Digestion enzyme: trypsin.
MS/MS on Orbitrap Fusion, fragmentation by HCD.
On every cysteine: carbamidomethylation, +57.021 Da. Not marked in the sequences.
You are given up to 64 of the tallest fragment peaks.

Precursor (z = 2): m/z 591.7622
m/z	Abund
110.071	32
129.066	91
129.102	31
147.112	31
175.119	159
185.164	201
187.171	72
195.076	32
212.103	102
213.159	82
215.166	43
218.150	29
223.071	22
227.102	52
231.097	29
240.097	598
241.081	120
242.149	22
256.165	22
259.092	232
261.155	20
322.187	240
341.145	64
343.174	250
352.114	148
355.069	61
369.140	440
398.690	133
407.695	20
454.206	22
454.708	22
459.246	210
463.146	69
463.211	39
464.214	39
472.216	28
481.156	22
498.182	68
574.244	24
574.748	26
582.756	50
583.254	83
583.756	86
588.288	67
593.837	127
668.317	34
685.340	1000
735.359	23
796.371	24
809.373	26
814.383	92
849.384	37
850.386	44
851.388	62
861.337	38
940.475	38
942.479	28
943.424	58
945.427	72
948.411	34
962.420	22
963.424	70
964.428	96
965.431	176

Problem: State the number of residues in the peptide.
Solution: A total of 9 residues.

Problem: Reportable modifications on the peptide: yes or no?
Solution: The answer is yes: cyclisation to pyroglutamate on the N-terminus.

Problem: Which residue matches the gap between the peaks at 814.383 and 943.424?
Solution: The residue mass of glutamate (E) is 129.043, which matches the gap of 129.041.

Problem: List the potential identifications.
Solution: [-17.0265]-QQEEPEHFR (99%)

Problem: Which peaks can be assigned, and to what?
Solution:
175.12,y1
322.19,y2
459.25,y3
588.29,y4
685.34,y5
343.17,y5++
814.38,y6
407.70,y6++
943.42,y7
472.22,y7++
240.10,b2
369.14,b3
498.18,b4
861.34,b7
668.32,y5-NH3
796.37,y6-H2O
398.69,y6-H2O++
463.21,y7-H2O++
223.07,b2-NH3
352.11,b3-NH3
481.16,b4-NH3
212.10,a2
341.15,a3
582.76,precursor-H2O++
583.25,precursor-NH3++
227.10,int. EP
231.10,int. EE-CO
241.08,int. EE-H2O
259.09,int. EE
110.07,imm. H
583.76,precursor-NH3++ iso1

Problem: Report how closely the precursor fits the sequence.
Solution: By calculation the m/z is 591.7624, which means an error of -0.3 ppm.

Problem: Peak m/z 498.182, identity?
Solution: Peak at m/z 498.182, assigned b4: the first 4 residues (QQEE), charge 1+.

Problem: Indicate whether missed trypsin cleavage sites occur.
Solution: It has none.

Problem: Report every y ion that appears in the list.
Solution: y1, y2, y3, y4, y5, y6 and y7.